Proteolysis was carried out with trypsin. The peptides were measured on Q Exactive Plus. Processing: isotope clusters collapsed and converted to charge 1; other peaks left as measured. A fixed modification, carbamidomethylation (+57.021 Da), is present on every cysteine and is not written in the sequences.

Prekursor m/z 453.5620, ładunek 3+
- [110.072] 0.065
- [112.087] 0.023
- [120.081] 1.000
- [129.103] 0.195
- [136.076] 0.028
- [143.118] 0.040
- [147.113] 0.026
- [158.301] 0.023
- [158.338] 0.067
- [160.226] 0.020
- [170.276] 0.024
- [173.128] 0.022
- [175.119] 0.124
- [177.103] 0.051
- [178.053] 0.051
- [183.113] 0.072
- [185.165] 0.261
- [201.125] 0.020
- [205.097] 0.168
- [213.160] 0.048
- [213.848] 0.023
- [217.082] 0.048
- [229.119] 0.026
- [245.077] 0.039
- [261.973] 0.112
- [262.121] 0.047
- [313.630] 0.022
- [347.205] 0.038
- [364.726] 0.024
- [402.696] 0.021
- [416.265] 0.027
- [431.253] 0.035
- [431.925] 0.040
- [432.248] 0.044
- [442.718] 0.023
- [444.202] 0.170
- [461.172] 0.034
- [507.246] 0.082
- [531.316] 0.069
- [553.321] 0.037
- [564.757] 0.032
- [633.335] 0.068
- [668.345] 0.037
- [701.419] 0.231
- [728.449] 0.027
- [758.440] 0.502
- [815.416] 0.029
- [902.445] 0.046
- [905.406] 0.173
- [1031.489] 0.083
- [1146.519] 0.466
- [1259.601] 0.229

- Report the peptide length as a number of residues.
  11 residues long.

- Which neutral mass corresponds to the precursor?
  Neutral mass = 3 × (m/z − 1.00728) = 1357.664 Da.

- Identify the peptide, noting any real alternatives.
  #1 VLDESFDHQLR, 99%

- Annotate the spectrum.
  110.072: H immonium
112.087: R-NH3 immonium
120.081: F immonium
175.119: y(1)
185.165: a(2)
201.125: internal LD-CO
213.160: b(2)
217.082: internal ES
229.119: internal LD
245.077: internal DE
416.265: y(3)
442.718: y(7)-H2O^2+
507.246: y(8)-H2O^2+
553.321: y(4)
564.757: y(9)-H2O^2+
668.345: y(5)
815.416: y(6)
902.445: y(7)
1031.489: y(8)
1146.519: y(9)
1259.601: y(10)

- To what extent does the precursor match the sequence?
  Theoretical m/z = 453.5615, thus error = +1.1 ppm.

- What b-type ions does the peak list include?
  b2.

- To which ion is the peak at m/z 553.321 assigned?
  The peak at m/z 553.321 belongs to y(4), i.e. the last 4 residues (HQLR), charge 1+.